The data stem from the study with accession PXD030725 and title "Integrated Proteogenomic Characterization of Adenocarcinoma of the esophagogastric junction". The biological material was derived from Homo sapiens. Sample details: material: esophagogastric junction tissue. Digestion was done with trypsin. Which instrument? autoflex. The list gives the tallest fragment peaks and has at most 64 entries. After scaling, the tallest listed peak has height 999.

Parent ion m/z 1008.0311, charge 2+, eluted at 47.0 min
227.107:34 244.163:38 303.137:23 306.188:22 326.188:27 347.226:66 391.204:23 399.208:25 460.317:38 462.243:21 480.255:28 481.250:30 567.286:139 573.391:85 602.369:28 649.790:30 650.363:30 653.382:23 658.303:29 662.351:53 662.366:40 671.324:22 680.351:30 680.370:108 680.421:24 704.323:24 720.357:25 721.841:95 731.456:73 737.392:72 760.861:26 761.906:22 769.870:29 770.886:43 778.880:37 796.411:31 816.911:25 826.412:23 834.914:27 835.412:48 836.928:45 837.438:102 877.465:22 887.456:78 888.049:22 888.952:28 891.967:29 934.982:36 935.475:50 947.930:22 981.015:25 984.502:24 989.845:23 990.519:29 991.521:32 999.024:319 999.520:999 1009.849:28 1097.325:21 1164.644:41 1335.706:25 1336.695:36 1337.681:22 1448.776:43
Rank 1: TLSQHLNDLKKENFSLK (80%)
Fragment assignments:
y3	347.226
b5	567.286
b6-H2O	662.366
b6	680.370
y6-NH3	720.357
y6	737.392
b14-NH3²⁺	826.412
y15-H2O²⁺	891.967
b16²⁺	934.982
b16²⁺ isotope	935.475
precursor-H2O²⁺	999.024
precursor-NH3²⁺	999.520
y11	1335.706
y12	1448.776